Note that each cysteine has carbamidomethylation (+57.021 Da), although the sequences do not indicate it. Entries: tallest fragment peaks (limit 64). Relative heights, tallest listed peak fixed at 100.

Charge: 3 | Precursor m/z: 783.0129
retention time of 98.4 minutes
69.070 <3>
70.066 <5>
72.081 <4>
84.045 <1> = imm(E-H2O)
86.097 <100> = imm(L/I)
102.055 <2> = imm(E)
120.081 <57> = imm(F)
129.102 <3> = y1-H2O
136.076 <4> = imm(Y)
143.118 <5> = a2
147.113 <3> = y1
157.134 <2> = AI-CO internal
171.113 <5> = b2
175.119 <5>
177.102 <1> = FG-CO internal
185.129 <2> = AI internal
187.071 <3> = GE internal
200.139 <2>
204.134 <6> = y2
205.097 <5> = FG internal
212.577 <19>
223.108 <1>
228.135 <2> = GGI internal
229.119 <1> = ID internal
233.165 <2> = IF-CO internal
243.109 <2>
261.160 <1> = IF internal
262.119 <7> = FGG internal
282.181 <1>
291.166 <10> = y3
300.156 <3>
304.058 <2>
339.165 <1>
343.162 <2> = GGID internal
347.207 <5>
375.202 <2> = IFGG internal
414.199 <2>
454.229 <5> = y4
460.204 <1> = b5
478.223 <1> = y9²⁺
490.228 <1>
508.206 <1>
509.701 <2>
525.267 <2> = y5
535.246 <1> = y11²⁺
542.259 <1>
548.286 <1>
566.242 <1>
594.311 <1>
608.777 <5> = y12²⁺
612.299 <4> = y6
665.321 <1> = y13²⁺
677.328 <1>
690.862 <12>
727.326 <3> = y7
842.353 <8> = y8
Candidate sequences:
1) LGSSDEDGGEAIFGGIDDSAYSGK (firm)
Chemical formula: C98H147N25O42 | Monoisotopic mass: 2346.0135 Da | Intensity explained: 77% | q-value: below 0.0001 | Source protein: Saccharopepsin (CNAG_00581, J9VH59) | Protein's organism: Cryptococcus neoformans | Order not shown by the fragments: L1-G2, S3-D5, E6-A11

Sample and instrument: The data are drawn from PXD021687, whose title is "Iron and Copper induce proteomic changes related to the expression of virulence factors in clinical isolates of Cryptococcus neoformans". The biological material was derived from Cryptococcus neoformans VNI. Cleaved with trypsin. MS used: Q Exactive HF.